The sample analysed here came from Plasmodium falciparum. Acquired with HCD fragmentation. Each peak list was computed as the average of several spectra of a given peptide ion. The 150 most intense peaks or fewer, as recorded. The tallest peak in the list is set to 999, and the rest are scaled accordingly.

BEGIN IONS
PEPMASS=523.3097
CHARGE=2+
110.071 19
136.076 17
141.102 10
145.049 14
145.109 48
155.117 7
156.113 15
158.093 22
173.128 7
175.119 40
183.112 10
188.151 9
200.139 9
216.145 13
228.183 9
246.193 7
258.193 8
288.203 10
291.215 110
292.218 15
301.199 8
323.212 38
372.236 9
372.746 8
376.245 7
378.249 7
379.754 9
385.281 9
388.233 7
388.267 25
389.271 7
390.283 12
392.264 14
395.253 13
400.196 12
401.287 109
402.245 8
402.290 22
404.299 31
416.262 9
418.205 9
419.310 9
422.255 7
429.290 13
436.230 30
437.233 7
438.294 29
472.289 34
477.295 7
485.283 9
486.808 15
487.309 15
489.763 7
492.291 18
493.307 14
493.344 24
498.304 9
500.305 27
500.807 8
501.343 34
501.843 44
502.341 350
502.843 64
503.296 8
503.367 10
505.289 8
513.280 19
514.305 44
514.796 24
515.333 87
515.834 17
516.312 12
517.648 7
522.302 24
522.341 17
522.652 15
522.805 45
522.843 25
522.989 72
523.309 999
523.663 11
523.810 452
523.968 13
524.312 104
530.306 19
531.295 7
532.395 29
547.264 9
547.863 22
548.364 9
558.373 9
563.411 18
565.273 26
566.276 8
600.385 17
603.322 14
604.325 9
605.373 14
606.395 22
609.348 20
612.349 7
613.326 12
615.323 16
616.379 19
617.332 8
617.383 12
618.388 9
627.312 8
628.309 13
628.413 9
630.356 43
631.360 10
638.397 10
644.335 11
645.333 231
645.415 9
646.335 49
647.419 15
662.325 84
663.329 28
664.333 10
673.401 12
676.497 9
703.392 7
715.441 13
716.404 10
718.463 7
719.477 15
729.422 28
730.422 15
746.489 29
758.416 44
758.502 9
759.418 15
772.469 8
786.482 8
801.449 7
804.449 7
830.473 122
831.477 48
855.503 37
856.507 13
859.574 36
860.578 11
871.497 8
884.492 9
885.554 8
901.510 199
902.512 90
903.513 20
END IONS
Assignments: y1 +R 175.12, y2 +L 288.20, y3 +I 401.29, y4 +D 516.31, y5 +N 630.36, y6 +V 729.42, y7 +T 830.47, b1 +(itraq4)-A 216.15, b3 +TV 416.26, b4 +N 530.31, b5 +D 645.33, b6 +I 758.42, b7 +L 871.50, y1-17 158.09, y4-18 498.30, y5-18 612.35, y5-17 613.33, b4-17 513.28, b5-17 628.31, a1 188.15, a3 388.27, a5 617.33, a6 730.42, parent-18^2 514.31, parent-17^2 514.80, parent^2 523.31, intact tag 145.11, a3 isotope 389.27, y3 isotope 402.29, parent^2 isotope 523.81, parent^2 2nd isotope 524.31, y5 isotope 631.36, b5 isotope 646.34, b6 isotope 759.42, y7 isotope 831.48
Candidate: (itraq4)-ATVNDILR [high]
Modified residues: an iTRAQ 4-plex tag on the N-terminus | Chemical formula: C42[13C]3H80N13[15N]O14 | Calculated mass: 1044.6049 Da | Explained intensity: 50% | Bonds covered: 7 of 7 | Order not fixed by the main ion series: none